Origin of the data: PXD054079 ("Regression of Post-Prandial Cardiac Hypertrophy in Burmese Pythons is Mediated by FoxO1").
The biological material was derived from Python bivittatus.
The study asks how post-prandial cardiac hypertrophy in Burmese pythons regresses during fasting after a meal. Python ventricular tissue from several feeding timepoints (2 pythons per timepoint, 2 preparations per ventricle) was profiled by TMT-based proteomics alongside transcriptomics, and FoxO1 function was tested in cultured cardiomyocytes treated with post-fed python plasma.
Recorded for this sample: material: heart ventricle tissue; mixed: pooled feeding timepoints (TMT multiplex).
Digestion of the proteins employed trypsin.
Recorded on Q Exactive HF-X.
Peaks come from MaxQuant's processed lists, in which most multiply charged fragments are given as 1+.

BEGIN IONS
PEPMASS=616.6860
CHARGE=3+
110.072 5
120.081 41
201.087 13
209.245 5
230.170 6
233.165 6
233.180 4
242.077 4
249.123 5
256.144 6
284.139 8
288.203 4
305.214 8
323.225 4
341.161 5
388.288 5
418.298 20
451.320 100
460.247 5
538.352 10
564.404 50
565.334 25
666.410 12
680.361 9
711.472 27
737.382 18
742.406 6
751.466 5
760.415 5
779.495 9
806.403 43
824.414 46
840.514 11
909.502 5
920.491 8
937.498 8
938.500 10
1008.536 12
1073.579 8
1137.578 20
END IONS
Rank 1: (+304.21)-LM(+15.99)N(+0.98)GSLAEFIK(+304.21)
Confidence: 0.99
Formula: C71[13C]14H140N14[15N]4O24S | Precursor mass error: +0.1 ppm | Cleavages seen: 10 of 10 | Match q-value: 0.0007 | Protein: Adenylyl cyclase-associated protein (CAP2, A0A9F5MYB6) | Protein positions: 78-88 | Species: Python bivittatus | Measured neutral mass: 1847.036 Da | Order taken from the database: none
Matched peaks: [(451.32, "y1"), (564.40, "y2"), (824.41, "b5"), (806.40, "b5-H2O"), (120.08, "Imm-F"), (711.47, "y3"), (565.33, "b2"), (418.30, "b1"), (1137.58, "b8"), (737.38, "b4"), (201.09, "int. AE"), (1008.54, "b7"), (840.51, "y4"), (680.36, "b3"), (1073.58, "b8-CH4SO"), (305.21, "whole tag"), (937.50, "b6"), (909.50, "a6"), (760.42, "b5-CH4SO")]